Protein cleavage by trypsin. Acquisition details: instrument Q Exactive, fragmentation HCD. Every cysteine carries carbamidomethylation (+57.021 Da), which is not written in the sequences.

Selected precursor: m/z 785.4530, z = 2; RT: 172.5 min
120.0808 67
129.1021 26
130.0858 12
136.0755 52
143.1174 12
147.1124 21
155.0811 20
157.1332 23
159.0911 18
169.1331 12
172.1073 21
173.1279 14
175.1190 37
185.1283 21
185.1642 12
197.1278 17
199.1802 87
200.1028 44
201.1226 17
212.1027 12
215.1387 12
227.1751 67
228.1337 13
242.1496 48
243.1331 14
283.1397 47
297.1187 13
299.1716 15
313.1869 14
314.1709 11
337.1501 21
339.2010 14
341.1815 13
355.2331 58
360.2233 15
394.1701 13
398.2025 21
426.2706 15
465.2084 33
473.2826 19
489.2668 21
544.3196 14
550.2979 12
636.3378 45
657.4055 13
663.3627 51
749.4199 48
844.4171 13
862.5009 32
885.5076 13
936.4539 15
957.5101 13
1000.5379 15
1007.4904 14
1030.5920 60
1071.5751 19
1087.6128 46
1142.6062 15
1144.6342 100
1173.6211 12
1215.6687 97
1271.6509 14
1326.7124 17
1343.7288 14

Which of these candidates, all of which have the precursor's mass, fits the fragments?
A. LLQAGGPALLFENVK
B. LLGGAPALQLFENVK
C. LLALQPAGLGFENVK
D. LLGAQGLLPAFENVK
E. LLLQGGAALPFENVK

Answer: A

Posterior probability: 99%
Ion assignments: 120.0808: imm. F; 129.1021: y(1)-H2O; 130.0858: y(1)-NH3; 147.1124: y(1); 155.0811: int. GP; 157.1332: int. AL-CO; 172.1073: int. QA-CO; 185.1283: int. AL; 199.1802: a(2); 200.1028: int. QA; 212.1027: int. GGP; 227.1751: b(2); 242.1496: int. LQ; 283.1397: int. AGGP; 313.1869: int. LQA; 339.2010: int. GPAL; 355.2331: b(3); 360.2233: y(3); 426.2706: b(4); 489.2668: y(4); 636.3378: y(5); 663.3627: y(13)-H2O++; 749.4199: y(6); 862.5009: y(7); 1030.5920: y(9); 1087.6128: y(10); 1144.6342: y(11); 1215.6687: y(12); 1326.7124: y(13)-NH3; 1343.7288: y(13)